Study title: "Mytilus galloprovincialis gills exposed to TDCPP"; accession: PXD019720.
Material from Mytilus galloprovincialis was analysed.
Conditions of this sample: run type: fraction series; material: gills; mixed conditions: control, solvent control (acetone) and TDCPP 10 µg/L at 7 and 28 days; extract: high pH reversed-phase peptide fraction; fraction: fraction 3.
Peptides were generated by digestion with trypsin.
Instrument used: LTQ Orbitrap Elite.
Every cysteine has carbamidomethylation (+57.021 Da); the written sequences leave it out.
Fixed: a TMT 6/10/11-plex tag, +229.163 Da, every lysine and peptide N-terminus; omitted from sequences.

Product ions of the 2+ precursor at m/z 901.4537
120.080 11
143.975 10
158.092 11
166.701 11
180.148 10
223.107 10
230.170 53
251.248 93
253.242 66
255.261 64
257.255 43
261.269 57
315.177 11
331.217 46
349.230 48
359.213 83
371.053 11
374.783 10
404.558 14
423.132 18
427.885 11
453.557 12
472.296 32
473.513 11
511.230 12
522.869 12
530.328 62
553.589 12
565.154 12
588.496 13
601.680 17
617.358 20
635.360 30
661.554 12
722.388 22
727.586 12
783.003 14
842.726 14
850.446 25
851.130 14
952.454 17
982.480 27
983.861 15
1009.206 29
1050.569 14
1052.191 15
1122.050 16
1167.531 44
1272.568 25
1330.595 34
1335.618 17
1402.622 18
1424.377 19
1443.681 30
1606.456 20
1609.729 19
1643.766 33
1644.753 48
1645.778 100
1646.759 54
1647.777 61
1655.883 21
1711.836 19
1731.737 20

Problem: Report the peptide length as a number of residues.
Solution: Number of residues: 12.

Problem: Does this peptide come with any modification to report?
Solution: Negative.

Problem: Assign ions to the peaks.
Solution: 530.328 y4, 952.454 y7 +CFD, 1167.531 y9 +SQ, 1330.595 y10 +Y, 1443.681 y11 +L, 359.213 b1 +E, 472.296 b2 +L, 635.360 b3 +Y, 722.388 b4 +S, 850.446 b5 +Q, 1272.568 b8 +CFD, 158.092 y1-NH3, 617.358 b3-H2O, 331.217 a1, 423.132 internal-CFD, 120.080 imm. F, 230.170 tag ion

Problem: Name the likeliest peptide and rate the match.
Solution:
#1 ELYSQCFDELIR (confidence 0.99)